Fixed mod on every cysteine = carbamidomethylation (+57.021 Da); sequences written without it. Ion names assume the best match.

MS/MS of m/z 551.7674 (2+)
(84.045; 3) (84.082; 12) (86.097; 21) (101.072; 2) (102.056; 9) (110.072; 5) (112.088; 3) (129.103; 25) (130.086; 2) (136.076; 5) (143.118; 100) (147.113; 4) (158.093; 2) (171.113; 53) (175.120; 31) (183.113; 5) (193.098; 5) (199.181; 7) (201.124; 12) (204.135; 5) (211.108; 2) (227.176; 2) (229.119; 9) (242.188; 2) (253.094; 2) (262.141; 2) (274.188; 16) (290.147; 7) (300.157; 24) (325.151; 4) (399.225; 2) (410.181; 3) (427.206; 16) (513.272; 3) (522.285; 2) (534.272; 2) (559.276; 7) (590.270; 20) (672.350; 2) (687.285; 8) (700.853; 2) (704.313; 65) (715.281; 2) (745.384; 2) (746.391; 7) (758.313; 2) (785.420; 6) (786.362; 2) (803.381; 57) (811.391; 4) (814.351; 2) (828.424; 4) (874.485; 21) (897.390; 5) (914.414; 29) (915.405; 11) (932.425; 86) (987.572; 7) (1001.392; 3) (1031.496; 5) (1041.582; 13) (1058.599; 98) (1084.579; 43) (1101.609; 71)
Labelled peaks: 175.12 [y1 +R], 290.15 [y2 +D], 427.21 [y3 +H], 590.27 [y4 +Y], 704.31 [y5 +N], 803.38 [y6 +V], 932.43 [y7 +E], 1031.50 [y8 +V], 171.11 [b2 +AV], 300.16 [b3 +E], 399.23 [b4 +V], 513.27 [b5 +N], 158.09 [y1-NH3], 410.18 [y3-NH3], 687.29 [y5-NH3], 786.36 [y6-NH3], 914.41 [y7-H2O], 915.41 [y7-NH3], 143.12 [a2], 201.12 [VE-CO internal], 211.11 [VE-H2O internal], 229.12 [VE internal], 253.09 [HD internal], 84.05 [imm(E-H2O)], 102.06 [imm(E)], 110.07 [imm(H)], 112.09 [imm(R-NH3)], 136.08 [imm(Y)]
First choice: AVEVNYHDR [confident, 99%]
Elemental formula: C47H71N15O16
Monoisotopic mass: 1101.5203 Da
Mass error: -0.1 ppm
Explained intensity: 58%
Cleavages seen: 8 of 8
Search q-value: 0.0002
Protein: UDP-N-acetylmuramoyl-L-alanyl-D-glutamate--2,6-diaminopimelate ligase (murE, A0A7H8U8Z5)
Protein positions: 276-284
Stretches of unproven order: none

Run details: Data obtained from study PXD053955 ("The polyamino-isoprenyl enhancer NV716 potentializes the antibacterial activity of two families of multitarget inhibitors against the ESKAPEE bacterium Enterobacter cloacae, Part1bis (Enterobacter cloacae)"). The sample under study is from Enterobacter cloacae. Recorded for this sample: strain: ATCC 23355; material: cell lysate; extract: streptavidin enrichment of click-labelled proteins. The peptides result from digestion with trypsin. For these measurements the instrument was Q Exactive Plus. Charge deconvolution was applied to those fragments whose charge was readable.